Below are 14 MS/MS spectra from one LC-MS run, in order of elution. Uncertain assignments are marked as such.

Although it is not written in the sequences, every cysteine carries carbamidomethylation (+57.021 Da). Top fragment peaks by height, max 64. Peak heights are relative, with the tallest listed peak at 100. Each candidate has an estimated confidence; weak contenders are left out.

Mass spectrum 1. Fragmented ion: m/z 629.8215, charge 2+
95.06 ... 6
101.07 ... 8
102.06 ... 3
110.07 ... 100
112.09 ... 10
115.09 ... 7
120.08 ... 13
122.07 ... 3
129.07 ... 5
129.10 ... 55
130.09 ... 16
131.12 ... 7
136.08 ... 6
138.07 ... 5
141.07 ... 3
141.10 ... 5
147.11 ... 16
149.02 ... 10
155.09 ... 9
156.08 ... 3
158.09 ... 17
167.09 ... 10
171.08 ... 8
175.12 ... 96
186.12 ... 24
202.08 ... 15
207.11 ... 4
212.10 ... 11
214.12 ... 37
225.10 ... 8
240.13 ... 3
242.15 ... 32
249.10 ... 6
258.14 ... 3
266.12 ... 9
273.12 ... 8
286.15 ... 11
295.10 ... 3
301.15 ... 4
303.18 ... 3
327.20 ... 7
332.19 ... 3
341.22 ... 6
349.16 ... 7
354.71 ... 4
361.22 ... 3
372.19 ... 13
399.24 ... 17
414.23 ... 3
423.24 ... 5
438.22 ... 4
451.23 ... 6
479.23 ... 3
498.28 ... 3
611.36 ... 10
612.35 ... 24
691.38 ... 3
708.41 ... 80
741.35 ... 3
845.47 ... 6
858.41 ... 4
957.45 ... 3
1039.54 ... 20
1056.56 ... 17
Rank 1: SDPNHPLHSVR
Confidence: 0.90
Fragment ions:
95.06 ... 6 (none)
101.07 ... 8 (none)
102.06 ... 3 (none)
110.07 ... 100 (immonium H)
112.09 ... 10 (immonium R-NH3)
115.09 ... 7 (none)
120.08 ... 13 (none)
122.07 ... 3 (none)
129.07 ... 5 (none)
129.10 ... 55 (none)
130.09 ... 16 (none)
131.12 ... 7 (none)
136.08 ... 6 (none)
138.07 ... 5 (none)
141.07 ... 3 (none)
141.10 ... 5 (none)
147.11 ... 16 (none)
149.02 ... 10 (none)
155.09 ... 9 (none)
156.08 ... 3 (none)
158.09 ... 17 (y1-NH3)
167.09 ... 10 (none)
171.08 ... 8 (none)
175.12 ... 96 (y1)
186.12 ... 24 (none)
202.08 ... 15 (none)
207.11 ... 4 (none)
212.10 ... 11 (internal PN)
214.12 ... 37 (none)
225.10 ... 8 (internal HS)
240.13 ... 3 (none)
242.15 ... 32 (none)
249.10 ... 6 (none)
258.14 ... 3 (none)
266.12 ... 9 (none)
273.12 ... 8 (none)
286.15 ... 11 (none)
295.10 ... 3 (none)
301.15 ... 4 (none)
303.18 ... 3 (none)
327.20 ... 7 (none)
332.19 ... 3 (none)
341.22 ... 6 (none)
349.16 ... 7 (internal PNH)
354.71 ... 4 (y6++)
361.22 ... 3 (y3)
372.19 ... 13 (none)
399.24 ... 17 (none)
414.23 ... 3 (y7-H2O++)
423.24 ... 5 (y7++)
438.22 ... 4 (none)
451.23 ... 6 (none)
479.23 ... 3 (none)
498.28 ... 3 (y4)
611.36 ... 10 (y5)
612.35 ... 24 (none)
691.38 ... 3 (y6-NH3)
708.41 ... 80 (y6)
741.35 ... 3 (none)
845.47 ... 6 (y7)
858.41 ... 4 (none)
957.45 ... 3 (none)
1039.54 ... 20 (y9-NH3)
1056.56 ... 17 (y9)

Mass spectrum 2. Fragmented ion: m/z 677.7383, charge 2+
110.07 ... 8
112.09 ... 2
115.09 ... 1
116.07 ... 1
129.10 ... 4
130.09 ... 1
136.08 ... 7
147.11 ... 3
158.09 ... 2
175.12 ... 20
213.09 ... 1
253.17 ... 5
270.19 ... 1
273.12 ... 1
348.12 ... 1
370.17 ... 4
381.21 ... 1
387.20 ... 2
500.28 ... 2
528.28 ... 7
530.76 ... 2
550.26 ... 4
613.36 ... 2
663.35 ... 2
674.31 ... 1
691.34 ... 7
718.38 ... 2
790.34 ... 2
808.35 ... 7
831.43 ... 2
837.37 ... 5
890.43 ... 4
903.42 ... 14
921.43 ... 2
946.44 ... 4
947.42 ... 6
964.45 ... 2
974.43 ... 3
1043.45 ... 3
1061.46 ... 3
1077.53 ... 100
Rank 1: unassigned
Seems to contain ions of: ADRTETYHSFK/2 at m/z 677.82, with y1 147.11, y3 381.21, b6 674.31, b7 837.37, b8 974.43, b9 1061.46

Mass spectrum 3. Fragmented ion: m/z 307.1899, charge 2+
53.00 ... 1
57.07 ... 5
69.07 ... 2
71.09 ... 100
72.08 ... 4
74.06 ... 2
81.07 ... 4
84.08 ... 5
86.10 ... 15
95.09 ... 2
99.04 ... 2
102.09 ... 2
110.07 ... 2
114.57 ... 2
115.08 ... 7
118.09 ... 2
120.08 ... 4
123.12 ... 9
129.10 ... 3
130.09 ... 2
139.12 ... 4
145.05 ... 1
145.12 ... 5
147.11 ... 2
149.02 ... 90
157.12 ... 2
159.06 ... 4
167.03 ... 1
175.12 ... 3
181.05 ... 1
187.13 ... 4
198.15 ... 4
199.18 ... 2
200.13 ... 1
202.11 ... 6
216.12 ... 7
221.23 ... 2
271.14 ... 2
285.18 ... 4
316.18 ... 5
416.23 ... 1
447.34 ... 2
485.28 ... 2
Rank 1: no confident match

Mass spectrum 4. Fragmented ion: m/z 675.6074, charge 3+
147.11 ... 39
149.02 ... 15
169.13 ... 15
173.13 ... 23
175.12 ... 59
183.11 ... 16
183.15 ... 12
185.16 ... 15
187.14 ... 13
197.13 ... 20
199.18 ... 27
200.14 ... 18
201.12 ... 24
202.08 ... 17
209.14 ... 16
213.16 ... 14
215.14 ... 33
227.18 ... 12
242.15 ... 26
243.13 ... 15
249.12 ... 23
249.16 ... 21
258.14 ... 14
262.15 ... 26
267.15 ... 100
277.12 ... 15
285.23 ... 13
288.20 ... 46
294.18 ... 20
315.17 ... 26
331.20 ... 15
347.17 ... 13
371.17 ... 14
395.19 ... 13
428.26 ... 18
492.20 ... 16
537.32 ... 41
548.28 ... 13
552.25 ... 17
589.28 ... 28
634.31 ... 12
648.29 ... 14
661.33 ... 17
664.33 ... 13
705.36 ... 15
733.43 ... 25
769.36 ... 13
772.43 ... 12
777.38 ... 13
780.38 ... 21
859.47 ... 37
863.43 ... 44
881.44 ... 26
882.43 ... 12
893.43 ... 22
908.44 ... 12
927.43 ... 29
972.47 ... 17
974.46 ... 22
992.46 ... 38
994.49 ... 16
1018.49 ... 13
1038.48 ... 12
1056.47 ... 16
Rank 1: none found

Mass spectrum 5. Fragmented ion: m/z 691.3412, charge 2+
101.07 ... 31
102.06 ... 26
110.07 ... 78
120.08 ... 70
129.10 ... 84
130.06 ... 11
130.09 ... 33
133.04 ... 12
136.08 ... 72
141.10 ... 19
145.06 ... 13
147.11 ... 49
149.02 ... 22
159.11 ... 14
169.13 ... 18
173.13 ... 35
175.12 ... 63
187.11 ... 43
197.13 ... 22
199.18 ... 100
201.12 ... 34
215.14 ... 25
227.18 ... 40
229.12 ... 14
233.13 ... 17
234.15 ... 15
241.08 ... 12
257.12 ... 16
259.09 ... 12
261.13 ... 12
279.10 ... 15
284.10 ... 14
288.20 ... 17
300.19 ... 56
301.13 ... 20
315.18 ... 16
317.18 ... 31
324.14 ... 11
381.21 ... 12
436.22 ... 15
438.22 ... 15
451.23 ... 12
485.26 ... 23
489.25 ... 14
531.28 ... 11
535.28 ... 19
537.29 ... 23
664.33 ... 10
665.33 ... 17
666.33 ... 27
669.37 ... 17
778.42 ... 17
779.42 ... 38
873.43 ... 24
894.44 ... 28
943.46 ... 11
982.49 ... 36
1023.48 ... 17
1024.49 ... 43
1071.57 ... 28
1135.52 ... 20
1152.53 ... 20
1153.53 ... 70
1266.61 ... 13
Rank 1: TISTSQEPVEYK
Confidence: 0.25
Could also be: WNVPTDSPNPVR, probability 0.15
Another sequence also explains some of the peaks.
Fragment ions (first sequence):
101.07 ... 31 (immonium Q)
102.06 ... 26 (immonium E)
110.07 ... 78 (none)
120.08 ... 70 (none)
129.10 ... 84 (y1-H2O)
130.06 ... 11 (none)
130.09 ... 33 (y1-NH3)
133.04 ... 12 (none)
136.08 ... 72 (immonium Y)
141.10 ... 19 (none)
145.06 ... 13 (none)
147.11 ... 49 (y1)
149.02 ... 22 (none)
159.11 ... 14 (none)
169.13 ... 18 (none)
173.13 ... 35 (none)
175.12 ... 63 (none)
187.11 ... 43 (none)
197.13 ... 22 (b2-H2O)
199.18 ... 100 (none)
201.12 ... 34 (none)
215.14 ... 25 (b2)
227.18 ... 40 (none)
229.12 ... 14 (none)
233.13 ... 17 (none)
234.15 ... 15 (none)
241.08 ... 12 (none)
257.12 ... 16 (none)
259.09 ... 12 (none)
261.13 ... 12 (none)
279.10 ... 15 (none)
284.10 ... 14 (none)
288.20 ... 17 (none)
300.19 ... 56 (none)
301.13 ... 20 (none)
315.18 ... 16 (none)
317.18 ... 31 (none)
324.14 ... 11 (none)
381.21 ... 12 (none)
436.22 ... 15 (none)
438.22 ... 15 (y7-NH3++)
451.23 ... 12 (none)
485.26 ... 23 (none)
489.25 ... 14 (none)
531.28 ... 11 (none)
535.28 ... 19 (none)
537.29 ... 23 (none)
664.33 ... 10 (none)
665.33 ... 17 (none)
666.33 ... 27 (none)
669.37 ... 17 (none)
778.42 ... 17 (none)
779.42 ... 38 (none)
873.43 ... 24 (none)
894.44 ... 28 (none)
943.46 ... 11 (b9)
982.49 ... 36 (none)
1023.48 ... 17 (none)
1024.49 ... 43 (none)
1071.57 ... 28 (none)
1135.52 ... 20 (none)
1152.53 ... 20 (none)
1153.53 ... 70 (none)
1266.61 ... 13 (none)

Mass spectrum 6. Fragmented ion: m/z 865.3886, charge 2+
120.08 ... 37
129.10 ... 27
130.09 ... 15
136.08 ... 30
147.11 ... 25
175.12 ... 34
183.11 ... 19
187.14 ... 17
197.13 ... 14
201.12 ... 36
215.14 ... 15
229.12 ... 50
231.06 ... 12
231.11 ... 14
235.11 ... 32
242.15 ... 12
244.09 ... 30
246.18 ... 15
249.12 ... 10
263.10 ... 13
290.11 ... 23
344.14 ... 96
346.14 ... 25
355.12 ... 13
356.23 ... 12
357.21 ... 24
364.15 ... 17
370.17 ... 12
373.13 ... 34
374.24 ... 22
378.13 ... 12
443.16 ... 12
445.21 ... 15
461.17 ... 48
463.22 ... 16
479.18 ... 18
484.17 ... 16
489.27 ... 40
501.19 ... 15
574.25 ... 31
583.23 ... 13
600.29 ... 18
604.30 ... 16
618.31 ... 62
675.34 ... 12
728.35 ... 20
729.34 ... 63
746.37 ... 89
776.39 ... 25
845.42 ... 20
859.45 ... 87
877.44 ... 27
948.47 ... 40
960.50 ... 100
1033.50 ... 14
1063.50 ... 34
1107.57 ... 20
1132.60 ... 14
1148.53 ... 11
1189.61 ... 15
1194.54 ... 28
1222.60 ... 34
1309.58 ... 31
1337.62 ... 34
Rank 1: unidentified

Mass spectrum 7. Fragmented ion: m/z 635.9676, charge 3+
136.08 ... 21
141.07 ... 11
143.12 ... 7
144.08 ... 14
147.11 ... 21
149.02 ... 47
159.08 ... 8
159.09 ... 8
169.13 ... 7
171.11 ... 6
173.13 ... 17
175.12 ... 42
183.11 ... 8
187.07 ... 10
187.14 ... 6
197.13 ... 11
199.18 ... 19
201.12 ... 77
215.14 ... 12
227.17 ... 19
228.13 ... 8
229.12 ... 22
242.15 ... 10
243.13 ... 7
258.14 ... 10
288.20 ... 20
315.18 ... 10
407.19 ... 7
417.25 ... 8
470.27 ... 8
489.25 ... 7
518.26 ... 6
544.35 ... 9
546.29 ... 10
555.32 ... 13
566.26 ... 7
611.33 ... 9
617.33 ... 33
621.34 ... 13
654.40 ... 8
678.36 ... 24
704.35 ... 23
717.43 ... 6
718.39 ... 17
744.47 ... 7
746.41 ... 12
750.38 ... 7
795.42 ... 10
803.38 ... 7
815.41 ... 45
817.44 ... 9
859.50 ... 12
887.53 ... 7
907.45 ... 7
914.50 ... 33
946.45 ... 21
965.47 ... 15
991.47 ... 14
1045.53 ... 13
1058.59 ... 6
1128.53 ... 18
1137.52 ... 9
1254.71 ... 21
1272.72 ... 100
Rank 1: unidentified

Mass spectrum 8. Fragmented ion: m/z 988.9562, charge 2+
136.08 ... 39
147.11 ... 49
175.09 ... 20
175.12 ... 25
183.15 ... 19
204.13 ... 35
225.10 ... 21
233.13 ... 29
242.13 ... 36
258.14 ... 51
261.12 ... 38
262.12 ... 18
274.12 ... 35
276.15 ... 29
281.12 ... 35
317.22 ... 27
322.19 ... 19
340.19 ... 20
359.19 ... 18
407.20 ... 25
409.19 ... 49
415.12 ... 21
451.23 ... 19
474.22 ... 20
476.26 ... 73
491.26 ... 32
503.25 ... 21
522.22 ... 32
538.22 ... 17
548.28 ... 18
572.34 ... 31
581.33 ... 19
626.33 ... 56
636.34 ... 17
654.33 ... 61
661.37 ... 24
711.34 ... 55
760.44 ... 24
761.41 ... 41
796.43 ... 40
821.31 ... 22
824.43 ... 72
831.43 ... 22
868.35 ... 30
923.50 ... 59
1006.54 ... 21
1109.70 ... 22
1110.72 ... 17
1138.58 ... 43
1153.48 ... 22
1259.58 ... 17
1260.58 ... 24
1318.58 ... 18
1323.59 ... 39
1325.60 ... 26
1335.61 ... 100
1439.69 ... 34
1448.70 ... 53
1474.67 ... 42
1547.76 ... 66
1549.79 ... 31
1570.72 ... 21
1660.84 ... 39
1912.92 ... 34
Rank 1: not identified

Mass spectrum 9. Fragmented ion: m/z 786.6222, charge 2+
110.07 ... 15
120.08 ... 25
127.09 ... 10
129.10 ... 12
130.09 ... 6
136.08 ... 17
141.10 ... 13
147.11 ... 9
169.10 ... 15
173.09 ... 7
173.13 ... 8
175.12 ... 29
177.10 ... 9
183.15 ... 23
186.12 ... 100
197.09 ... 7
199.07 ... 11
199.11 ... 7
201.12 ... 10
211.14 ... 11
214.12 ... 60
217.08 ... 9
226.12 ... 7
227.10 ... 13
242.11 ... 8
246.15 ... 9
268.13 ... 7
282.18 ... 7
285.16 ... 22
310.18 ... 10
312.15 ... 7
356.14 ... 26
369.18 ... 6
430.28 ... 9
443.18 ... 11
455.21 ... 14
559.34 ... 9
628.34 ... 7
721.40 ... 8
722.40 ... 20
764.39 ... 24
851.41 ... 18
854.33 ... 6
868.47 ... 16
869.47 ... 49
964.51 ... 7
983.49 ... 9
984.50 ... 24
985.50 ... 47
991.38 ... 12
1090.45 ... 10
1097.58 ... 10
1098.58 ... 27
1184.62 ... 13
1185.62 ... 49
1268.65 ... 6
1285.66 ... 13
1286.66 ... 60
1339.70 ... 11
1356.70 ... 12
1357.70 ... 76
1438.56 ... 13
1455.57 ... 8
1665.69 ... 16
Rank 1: no confident match

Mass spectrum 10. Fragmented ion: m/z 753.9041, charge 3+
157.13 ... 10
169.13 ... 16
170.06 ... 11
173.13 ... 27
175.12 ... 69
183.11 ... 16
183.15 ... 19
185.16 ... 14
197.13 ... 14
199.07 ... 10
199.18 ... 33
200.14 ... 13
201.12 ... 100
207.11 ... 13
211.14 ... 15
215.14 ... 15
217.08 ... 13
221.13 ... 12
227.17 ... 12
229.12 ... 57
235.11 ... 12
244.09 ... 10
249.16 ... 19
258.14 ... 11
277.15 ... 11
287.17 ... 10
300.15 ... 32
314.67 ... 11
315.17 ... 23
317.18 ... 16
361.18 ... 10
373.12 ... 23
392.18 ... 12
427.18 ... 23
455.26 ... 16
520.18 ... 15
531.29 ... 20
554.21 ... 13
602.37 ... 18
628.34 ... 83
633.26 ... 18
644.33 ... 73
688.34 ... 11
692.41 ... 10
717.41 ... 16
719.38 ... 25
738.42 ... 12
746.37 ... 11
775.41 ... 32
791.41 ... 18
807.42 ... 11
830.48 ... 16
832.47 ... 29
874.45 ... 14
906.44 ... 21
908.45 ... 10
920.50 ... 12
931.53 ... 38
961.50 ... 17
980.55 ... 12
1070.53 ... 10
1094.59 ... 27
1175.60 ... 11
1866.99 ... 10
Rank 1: no confident match

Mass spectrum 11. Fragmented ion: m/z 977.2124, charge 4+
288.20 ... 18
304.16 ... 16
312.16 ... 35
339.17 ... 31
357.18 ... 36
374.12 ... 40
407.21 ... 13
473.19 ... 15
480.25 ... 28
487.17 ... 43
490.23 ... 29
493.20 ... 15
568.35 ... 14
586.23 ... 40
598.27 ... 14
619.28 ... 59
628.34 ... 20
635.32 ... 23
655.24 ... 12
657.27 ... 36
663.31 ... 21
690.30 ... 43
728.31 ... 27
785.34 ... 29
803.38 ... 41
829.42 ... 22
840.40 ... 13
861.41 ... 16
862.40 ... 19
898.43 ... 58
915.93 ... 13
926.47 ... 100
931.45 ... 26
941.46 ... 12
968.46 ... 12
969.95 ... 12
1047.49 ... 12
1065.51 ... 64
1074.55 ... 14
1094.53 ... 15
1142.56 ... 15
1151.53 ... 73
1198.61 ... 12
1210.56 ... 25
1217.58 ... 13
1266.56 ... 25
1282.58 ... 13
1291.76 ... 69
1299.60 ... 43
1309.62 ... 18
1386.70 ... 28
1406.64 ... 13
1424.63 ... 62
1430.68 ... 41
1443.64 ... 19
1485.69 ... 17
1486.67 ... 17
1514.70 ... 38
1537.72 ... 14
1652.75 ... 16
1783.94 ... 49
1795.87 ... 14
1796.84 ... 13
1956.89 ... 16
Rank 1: no confident match

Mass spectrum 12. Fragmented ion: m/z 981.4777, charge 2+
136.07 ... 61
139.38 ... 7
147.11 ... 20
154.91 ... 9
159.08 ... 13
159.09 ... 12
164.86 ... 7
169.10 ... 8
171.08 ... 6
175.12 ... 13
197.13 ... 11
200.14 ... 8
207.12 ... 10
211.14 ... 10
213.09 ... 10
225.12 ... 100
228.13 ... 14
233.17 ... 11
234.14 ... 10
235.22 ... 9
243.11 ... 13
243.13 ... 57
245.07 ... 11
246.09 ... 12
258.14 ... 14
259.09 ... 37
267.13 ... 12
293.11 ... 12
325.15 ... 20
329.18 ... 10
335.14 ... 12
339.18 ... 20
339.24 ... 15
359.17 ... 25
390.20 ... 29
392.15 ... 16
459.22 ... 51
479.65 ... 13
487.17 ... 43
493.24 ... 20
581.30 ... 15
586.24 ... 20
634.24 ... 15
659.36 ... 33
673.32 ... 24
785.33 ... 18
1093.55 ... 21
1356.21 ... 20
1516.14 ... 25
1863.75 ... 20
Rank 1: no peptide assigned

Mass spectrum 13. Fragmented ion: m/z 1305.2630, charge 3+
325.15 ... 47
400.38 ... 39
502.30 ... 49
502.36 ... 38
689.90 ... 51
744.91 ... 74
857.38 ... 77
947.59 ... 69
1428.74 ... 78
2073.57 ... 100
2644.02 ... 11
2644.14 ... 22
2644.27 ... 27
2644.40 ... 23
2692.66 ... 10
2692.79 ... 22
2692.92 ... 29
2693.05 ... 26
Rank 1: no confident match

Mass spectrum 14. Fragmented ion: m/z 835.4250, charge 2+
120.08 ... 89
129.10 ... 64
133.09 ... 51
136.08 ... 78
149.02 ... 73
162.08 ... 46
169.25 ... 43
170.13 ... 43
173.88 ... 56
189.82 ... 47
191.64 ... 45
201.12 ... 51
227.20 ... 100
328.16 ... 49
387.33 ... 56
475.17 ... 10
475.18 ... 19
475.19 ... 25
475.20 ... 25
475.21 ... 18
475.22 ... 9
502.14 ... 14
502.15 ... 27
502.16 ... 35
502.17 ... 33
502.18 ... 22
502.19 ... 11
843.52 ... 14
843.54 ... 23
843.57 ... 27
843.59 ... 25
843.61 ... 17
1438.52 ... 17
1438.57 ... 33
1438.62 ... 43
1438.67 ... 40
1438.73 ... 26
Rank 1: unassigned

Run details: The analysed material came from Schistosoma mansoni. Sample conditions: material: male posterior third (back end); time: adult, 45 days after mouse infection; sex: male. Cleavage enzyme: trypsin.